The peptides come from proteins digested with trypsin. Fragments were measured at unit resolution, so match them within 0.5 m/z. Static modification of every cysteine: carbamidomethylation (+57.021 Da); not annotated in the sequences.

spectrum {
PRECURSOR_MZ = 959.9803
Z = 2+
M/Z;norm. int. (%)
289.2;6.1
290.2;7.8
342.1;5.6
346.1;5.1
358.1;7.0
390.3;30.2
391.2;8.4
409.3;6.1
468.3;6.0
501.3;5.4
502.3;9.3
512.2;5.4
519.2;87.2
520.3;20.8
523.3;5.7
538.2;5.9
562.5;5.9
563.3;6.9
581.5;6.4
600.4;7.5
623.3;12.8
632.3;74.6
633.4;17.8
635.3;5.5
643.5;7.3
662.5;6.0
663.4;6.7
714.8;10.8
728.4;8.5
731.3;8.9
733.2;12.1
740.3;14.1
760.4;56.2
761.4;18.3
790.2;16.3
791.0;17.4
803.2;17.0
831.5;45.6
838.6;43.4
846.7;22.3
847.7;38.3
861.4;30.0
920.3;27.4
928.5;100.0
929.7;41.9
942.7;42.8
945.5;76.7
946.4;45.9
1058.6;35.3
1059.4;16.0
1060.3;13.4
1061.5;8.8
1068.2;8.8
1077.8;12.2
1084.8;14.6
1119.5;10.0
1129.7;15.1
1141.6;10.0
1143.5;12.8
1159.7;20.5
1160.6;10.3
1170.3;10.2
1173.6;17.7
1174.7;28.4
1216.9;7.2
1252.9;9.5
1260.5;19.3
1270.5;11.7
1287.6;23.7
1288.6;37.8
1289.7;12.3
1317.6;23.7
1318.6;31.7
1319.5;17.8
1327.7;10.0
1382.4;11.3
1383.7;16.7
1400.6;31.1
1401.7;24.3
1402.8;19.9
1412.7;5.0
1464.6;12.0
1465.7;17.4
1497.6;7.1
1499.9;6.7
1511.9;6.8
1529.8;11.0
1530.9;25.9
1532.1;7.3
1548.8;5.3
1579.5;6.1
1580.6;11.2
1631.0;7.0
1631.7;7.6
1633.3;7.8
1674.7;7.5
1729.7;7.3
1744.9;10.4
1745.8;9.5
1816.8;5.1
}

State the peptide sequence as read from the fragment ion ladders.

The uncharged mass of the precursor at m/z 959.9803 (2+) is 1917.946 Da.

y series, reading in from the C-terminus, initial value water plus a proton (19.018):
y2 289.2: +270.2 = a gap consistent with N + R
y3 390.3: +101.1 = T
y4 519.2: +128.9 = E
y5 632.3: +113.1 = L/I
y6 760.4: +128.1 = K/Q
y7 831.5: +71.1 = A
y8 945.5: +114.0 = N
y9 1058.6: +113.1 = L/I
y10 1173.6: +115.0 = D
y11 1260.5: +86.9 = S
y12 1317.6: +57.1 = G
y13 1464.6: +147.0 = possibly F, or M(+15.99)
y14 1579.5: +114.9 = D
From the end of the y ladder to the whole peptide (MH+): 339.5 = a stretch of undetermined residues

From a start of one proton (1.007), the b ions read from the N-terminal end:
b 861.4: +860.4 = a stretch of undetermined residues
b 1159.7: +298.3 = a stretch of undetermined residues
b 1287.6: +127.9 = K/Q
b 1400.6: +113.0 = L/I
b 1529.8: +129.2 = E
b 1631.0: +101.2 = T
b 1744.9: +113.9 = N
(MH+ - H2O) less the final b ion: 156.0 = R

Together the steps give [gap 339.5]D[gap 147.0]GSDLNA(K/Q)LETNR, with each open stretch written as its mass. Each L may be isoleucine.

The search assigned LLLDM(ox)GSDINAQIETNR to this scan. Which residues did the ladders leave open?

LLL accounts for the 339.5 gap (calc. 339.252).
M(ox) accounts for the 147.0 gap (calc. 147.035).
Peptide mass: 1917.947 Da (calculated).

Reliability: 0.99
Peak labels: [(519.2, "y4"), (945.5, "y8"), (632.3, "y5"), (760.4, "y6"), (946.4, "y8 iso1"), (831.5, "y7"), (1058.6, "y9"), (1400.6, "b13"), (390.3, "y3"), (861.4, "b8"), (1401.7, "b13 iso1"), (1317.6, "y12"), (1287.6, "b12"), (520.3, "y4 iso1"), (1159.7, "b11"), (1260.5, "y11"), (761.4, "y6 iso1"), (633.4, "y5 iso1"), (1173.6, "y10"), (1383.7, "b13-17"), (1059.4, "y9 iso1"), (733.2, "y13(2+)"), (1464.6, "y13"), (1270.5, "b12-17"), (1529.8, "b14"), (1744.9, "b16"), (1160.6, "b11 iso1"), (1141.6, "b11-18"), (1745.8, "b16 iso1"), (502.3, "y4-17"), (728.4, "b7-18"), (391.2, "y3 iso1"), (1674.7, "y15-18"), (1631.0, "b15"), (1511.9, "b14-18"), (289.2, "y2"), (1579.5, "y14"), (501.3, "y4-18")]